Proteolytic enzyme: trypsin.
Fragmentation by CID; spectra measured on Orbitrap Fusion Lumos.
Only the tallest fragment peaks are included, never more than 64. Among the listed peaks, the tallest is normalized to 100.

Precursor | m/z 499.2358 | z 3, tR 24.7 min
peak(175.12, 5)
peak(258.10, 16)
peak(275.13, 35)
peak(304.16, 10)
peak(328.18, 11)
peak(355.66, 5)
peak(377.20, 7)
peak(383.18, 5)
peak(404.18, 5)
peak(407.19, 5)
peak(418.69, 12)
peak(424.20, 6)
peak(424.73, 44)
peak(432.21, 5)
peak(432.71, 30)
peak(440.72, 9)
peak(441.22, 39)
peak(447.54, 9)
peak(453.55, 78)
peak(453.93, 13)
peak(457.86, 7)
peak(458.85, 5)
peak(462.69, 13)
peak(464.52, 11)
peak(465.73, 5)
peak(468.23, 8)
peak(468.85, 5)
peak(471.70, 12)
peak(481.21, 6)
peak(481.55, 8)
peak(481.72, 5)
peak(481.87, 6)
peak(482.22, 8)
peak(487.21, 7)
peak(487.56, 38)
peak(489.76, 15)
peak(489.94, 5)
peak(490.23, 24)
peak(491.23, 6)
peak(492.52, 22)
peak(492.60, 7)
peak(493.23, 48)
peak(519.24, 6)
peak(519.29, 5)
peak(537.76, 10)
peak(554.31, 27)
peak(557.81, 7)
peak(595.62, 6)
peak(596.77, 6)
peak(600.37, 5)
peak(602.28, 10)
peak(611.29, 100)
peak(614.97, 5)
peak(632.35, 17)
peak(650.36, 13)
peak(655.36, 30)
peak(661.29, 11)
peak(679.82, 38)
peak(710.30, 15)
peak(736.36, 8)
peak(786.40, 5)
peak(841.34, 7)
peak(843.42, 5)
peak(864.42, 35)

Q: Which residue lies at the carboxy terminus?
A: Arginine [R].

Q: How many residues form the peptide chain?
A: The peptide is 13 residues long.

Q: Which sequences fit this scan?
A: HHFGSSGMTLHER (secure)

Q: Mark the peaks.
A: 611.29 [y(11)^2+], 453.55 [y(12)^3+], 493.23 [precursor-H2O^3+], 441.22 [y(3)], 679.82 [y(12)^2+], 275.13 [b(2)], 655.36 [y(5)], 554.31 [y(4)], 710.30 [b(7)], 462.69 [b(9)-H2O^2+], 471.70 [b(9)^2+], 328.18 [y(5)^2+], 661.29 [b(12)^2+], 537.76 [y(10)^2+], 602.28 [y(11)-H2O^2+], 304.16 [y(2)], 841.34 [b(8)], 596.77 [b(11)^2+], 519.24 [b(10)-H2O^2+], 404.18 [b(3)-H2O], 465.73 [y(8)^2+], 175.12 [y(1)], 843.42 [y(7)], 355.66 [b(7)^2+], 786.40 [y(6)]